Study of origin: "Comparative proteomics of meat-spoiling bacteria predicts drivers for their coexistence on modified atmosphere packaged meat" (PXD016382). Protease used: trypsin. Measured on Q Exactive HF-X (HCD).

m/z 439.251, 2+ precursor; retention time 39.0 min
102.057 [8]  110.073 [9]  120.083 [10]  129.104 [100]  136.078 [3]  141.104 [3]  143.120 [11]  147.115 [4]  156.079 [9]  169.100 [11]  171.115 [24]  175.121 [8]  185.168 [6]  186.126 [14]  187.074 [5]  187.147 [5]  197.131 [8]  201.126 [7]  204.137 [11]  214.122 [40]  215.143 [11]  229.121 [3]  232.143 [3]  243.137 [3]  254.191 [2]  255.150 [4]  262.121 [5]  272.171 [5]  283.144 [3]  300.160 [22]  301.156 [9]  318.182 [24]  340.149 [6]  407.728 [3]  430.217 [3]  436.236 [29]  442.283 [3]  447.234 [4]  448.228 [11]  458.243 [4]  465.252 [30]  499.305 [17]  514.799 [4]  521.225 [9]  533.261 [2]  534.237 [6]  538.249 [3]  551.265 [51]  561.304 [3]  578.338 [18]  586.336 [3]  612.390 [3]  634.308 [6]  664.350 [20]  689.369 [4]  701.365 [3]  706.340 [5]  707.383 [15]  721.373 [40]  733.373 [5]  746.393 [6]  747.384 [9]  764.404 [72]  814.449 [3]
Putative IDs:
#1 IGEIFNGK (0.99)
PTMs: none
Elemental formula: C40H64N10O12
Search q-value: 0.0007
Source protein: Polyribonucleotide nucleotidyltransferase (pnp, A0A7Z8CYB3)
Location: 625-632
Observed mass: 876.487 Da
Ions assigned:
- 147.115: y1
- 204.137: y2
- 318.182: y3
- 465.252: y4
- 578.338: y5
- 707.383: y6
- 764.404: y7
- 171.115: b2
- 300.160: b3
- 129.104: y1-H2O
- 186.126: y2-H2O
- 301.156: y3-NH3
- 448.228: y4-NH3
- 689.369: y6-H2O
- 746.393: y7-H2O
- 747.384: y7-NH3
- 143.120: a2
- 102.057: immonium E
- 120.083: immonium F